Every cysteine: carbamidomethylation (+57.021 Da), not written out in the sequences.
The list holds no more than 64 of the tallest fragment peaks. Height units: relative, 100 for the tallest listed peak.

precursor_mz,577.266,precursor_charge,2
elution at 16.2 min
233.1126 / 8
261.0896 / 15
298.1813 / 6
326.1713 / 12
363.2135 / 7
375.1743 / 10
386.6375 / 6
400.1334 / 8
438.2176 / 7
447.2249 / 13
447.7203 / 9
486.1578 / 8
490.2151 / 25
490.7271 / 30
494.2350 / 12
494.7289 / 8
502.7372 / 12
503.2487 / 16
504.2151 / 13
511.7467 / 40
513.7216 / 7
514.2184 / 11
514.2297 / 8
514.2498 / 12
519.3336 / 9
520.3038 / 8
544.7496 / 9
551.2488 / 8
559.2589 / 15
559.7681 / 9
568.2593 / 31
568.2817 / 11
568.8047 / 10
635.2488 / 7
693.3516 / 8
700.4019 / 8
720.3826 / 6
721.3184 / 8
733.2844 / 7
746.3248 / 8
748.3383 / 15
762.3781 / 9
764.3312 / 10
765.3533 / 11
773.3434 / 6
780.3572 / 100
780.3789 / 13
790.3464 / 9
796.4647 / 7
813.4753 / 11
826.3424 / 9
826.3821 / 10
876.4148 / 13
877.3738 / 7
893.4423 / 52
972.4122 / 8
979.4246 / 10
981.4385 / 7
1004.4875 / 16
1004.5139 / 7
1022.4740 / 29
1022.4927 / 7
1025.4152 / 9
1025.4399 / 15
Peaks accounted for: 780.3572 = y5+ | 893.4423 = y6+ | 447.2249 = y6++ | 511.7467 = y7++ | 261.0896 = b2+ | 504.2151 = b7++ | 363.2135 = y3-H2O+ | 520.3038 = y4-NH3+ | 876.4148 = y6-NH3+ | 502.7372 = y7-H2O++ | 568.2593 = p-H2O++
Proposed peptides:
* MEIY[Phospho]RPHK | 99%
Modified residues: phosphorylation on Y4 | Molecular formula: C48H77N14O15PS | Theoretical neutral mass: 1152.5151 Da | Backbone bonds with an ion: 4 of 7 | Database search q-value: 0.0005 | Order not shown by the fragments: Y4-H7

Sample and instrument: The sample derives from Homo sapiens. The sample: strain: HEK293T; material: cell lysate; extract: TiO2 phosphopeptide enrichment. Protease used: trypsin.